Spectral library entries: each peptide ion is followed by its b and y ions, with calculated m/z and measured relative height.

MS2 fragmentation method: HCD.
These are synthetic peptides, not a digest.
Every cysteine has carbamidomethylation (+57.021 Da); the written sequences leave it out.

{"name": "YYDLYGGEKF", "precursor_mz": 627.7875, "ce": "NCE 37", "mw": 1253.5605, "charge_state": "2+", "peak_mz": [166.086, 294.181, 327.134, 423.224, 442.161, 480.245, 537.267, 700.330, 813.414, 928.441, 1091.504], "ab": [11, 100, 37, 11, 74, 18, 47, 29, 13, 26, 8], "ann": ["y1", "y2", "b2", "y3", "b3", "y4", "y5", "y6", "y7", "y8", "y9"]}

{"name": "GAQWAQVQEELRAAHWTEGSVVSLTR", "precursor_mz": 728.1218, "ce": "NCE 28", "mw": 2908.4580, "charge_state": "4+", "peak_mz": [129.066, 175.119, 257.124, 276.167, 389.251, 443.204, 476.283, 514.241, 575.351, 617.825, 642.299, 674.420, 681.020, 686.354, 723.706, 756.729, 757.392, 799.415, 818.473, 823.094, 835.442, 885.121, 891.984, 927.807, 947.516, 956.505, 981.982, 1021.027, 1048.563, 1085.056, 1118.530, 1134.590, 1168.064, 1198.620, 1234.138, 1234.643], "ab": [31, 17, 45, 6, 6, 17, 41, 15, 41, 10, 6, 11, 4, 20, 15, 31, 31, 46, 34, 100, 6, 85, 11, 6, 31, 10, 10, 13, 38, 20, 8, 18, 6, 8, 6, 20], "ann": ["b2", "y1", "b3", "y2", "y3", "b4", "y4", "b5", "y5", "y11++", "b6", "y6", "y18+++", "y12++", "y19+++", "y20+++", "y14++", "y21+++", "y8", "y22+++", "y15++", "y23+++", "y16++", "y24+++", "y9", "y17++", "b17++", "y18++", "y10", "y19++", "b20++", "y20++", "b21++", "y21++", "y22++", "y11"]}

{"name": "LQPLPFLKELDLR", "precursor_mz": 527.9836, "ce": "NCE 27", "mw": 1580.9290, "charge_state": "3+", "peak_mz": [175.119, 242.150, 288.203, 516.314, 517.306, 565.832, 622.374, 645.357, 670.900, 773.452, 886.536, 1130.657], "ab": [1, 54, 43, 2, 1, 68, 4, 3, 100, 2, 1, 6], "ann": ["y1", "b2", "y2", "y4", "y8++", "y9++", "y10++", "y5", "y11++", "y6", "y7", "y9"]}

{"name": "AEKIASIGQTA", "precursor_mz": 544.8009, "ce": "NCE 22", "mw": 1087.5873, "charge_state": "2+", "peak_mz": [191.103, 201.087, 319.161, 329.182, 376.183, 442.266, 444.761, 449.753, 489.267, 500.277, 509.282, 513.303, 576.299, 600.335, 647.336, 713.419, 760.420, 770.441, 888.515, 898.499], "ab": [100, 23, 7, 14, 41, 29, 3, 35, 19, 92, 4, 87, 59, 21, 17, 88, 23, 12, 28, 99], "ann": ["y2", "b2", "y3", "b3", "y4", "b4", "y9++", "b9++", "y5", "b10++", "y10++", "b5", "y6", "b6", "y7", "b7", "y8", "b8", "y9", "b9"]}

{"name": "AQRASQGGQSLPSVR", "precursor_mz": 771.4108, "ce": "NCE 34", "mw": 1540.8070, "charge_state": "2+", "peak_mz": [175.119, 200.103, 274.187, 356.204, 361.219, 427.241, 442.720, 458.272, 486.236, 514.273, 571.356, 642.332, 658.388, 671.863, 699.353, 786.447, 843.468, 884.433, 900.490, 971.465, 1028.548, 1084.549, 1115.580, 1186.617, 1268.634, 1367.703], "ab": [100, 33, 9, 31, 4, 8, 4, 71, 8, 5, 12, 11, 15, 11, 8, 7, 17, 12, 52, 31, 21, 61, 43, 54, 10, 21], "ann": ["y1", "b2", "y2", "b3", "y3", "b4", "b9++", "y4", "b10++", "b5", "y5", "b6", "y6", "y13++", "b7", "y7", "y8", "b9", "y9", "b10", "y10", "b11", "y11", "y12", "b13", "b14"]}

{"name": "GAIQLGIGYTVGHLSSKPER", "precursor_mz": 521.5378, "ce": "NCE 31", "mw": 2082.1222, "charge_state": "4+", "peak_mz": [129.066, 175.119, 242.150, 352.190, 370.208, 370.540, 401.214, 404.223, 408.732, 458.577, 477.262, 477.584, 483.293, 505.773, 515.279, 529.309, 534.286, 540.314, 555.307, 571.981, 605.831, 616.341, 687.362, 703.373, 710.420, 715.873, 772.415, 800.926, 816.457, 857.468, 953.516, 1010.538, 1109.606, 1210.654], "ab": [4, 5, 32, 1, 6, 2, 10, 5, 2, 3, 8, 7, 4, 27, 6, 2, 4, 2, 18, 4, 41, 4, 19, 15, 2, 100, 6, 32, 10, 7, 3, 7, 2, 1], "ann": ["b2", "y1", "b3", "y6++", "b4", "y10+++", "y3", "y11+++", "y7++", "y12+++", "y8++", "y13+++", "b5", "y9++", "y14+++", "y4", "y15+++", "b6", "y10++", "y16+++", "y11++", "y5", "y12++", "y6", "b8", "y13++", "y14++", "y15++", "y7", "y16++", "y8", "y9", "y10", "y11"]}